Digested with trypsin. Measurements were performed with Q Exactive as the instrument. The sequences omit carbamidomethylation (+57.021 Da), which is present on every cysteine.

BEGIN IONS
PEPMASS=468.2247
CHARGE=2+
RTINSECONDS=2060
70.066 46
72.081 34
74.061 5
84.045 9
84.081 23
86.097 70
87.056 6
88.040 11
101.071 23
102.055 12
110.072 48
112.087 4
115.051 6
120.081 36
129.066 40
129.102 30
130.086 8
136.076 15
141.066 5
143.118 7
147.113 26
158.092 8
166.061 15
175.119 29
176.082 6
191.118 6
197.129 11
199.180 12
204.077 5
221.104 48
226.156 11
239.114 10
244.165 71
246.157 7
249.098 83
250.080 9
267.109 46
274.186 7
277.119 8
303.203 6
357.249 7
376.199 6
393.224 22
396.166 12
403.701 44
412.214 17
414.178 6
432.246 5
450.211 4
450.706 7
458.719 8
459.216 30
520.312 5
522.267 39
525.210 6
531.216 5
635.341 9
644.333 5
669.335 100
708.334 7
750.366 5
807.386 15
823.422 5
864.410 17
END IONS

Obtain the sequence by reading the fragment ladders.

Given a precursor m/z of 468.2247 and a charge of 2+, the neutral mass equals 934.435 Da.

y ions read from the C-terminal end; the starting point is water plus a proton (19.018):
y1 175.119: +156.101 = R
y2 246.157: +71.038 = A
y3 393.224: +147.067 = F
y4 522.267: +129.043 = E
y5 669.335: +147.068 = F
Whole peptide (MH+) minus the last y ion: 266.11 = a gap that could be E + H

b series | from N-terminus | start H+ (1.007):
b2 267.109: +266.102 = a gap that could be E + H
b3 414.178: +147.069 = F

Together the steps give [266.102 Da]FEFAR, with each open stretch written as its mass.

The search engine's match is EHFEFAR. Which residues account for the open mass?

266.102: EH, 266.102 by calculation
Peptide mass: 934.430 Da (calculated).

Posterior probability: 0.90
Fragment annotation: [(84.045, "imm E-H2O"), (102.055, "a1"), (110.072, "imm H"), (112.087, "imm R-NH3"), (120.081, "imm F"), (158.092, "y1-NH3"), (175.119, "y1"), (239.114, "a2"), (246.157, "y2"), (249.098, "b2-H2O"), (267.109, "b2"), (277.119, "FE internal"), (376.199, "y3-NH3"), (393.224, "y3"), (396.166, "b3-H2O"), (403.701, "y6^2+"), (414.178, "b3"), (459.216, "parent-H2O^2+"), (522.267, "y4"), (525.210, "b4-H2O"), (669.335, "y5")]